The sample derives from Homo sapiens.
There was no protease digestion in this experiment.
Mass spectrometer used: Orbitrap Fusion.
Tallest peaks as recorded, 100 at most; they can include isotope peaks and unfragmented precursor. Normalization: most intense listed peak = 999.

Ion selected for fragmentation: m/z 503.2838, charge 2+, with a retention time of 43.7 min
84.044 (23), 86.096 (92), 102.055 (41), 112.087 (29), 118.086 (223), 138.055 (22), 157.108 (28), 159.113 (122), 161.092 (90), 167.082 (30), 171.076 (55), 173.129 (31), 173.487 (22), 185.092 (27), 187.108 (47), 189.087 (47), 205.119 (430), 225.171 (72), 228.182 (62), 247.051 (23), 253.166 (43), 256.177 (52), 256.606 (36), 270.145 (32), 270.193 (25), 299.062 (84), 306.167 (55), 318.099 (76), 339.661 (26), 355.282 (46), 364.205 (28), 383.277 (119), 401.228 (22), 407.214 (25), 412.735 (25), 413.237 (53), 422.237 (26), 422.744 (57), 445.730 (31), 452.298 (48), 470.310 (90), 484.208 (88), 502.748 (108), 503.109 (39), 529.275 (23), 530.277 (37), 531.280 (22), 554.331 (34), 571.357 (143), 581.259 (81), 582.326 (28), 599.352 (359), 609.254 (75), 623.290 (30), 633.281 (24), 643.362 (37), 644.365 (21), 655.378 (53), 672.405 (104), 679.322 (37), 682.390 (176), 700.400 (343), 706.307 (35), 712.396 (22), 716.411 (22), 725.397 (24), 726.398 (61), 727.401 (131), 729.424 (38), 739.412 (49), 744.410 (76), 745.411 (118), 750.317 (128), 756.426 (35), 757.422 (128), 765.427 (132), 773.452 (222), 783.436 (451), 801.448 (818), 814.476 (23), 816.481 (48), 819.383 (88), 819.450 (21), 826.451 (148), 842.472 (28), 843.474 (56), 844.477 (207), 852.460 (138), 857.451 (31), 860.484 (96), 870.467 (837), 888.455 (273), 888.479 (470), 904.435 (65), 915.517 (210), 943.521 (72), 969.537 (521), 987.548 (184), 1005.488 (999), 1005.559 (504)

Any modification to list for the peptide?
No, nothing to report.

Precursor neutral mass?
Applying (m/z − 1.00728) × 2 yields 1004.553 Da.

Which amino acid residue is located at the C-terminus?
V, valine.

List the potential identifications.
1. RLISETTSV 0.99

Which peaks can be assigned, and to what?
870.467 is b8-H2O, 801.448 is b7, 1005.559 is p, 888.479 is b8, 783.436 is b7-H2O, 205.119 is y2, 599.352 is b5, 700.400 is b6, 118.086 is y1, 773.452 is a7, 682.390 is b6-H2O, 571.357 is a5, 383.277 is b3, 672.405 is a6, 860.484 is a8, 86.096 is L/I immonium, 470.310 is b4, 161.092 is internal TS-CO, 171.076 is internal TS-H2O, 306.167 is y3, 452.298 is b4-H2O, 189.087 is internal TS, 187.108 is y2-H2O, 355.282 is a3, 253.166 is b2-NH3, 102.055 is E immonium, 623.290 is y6, 112.087 is R-NH3 immonium, 582.326 is b5-NH3, 407.214 is y4, 270.193 is b2, 84.044 is E-H2O immonium, 401.228 is b7²⁺

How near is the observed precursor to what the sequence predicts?
Theoretical m/z 503.2824; mass error +2.8 ppm.

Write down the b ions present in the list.
b2, b3, b4, b5, b6, b7 and b8.

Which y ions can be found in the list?
y1, y2, y3, y4 and y6.

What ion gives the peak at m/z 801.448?
m/z 801.448 is assigned as b7, that is, the first 7 residues (RLISETT), charge 1+.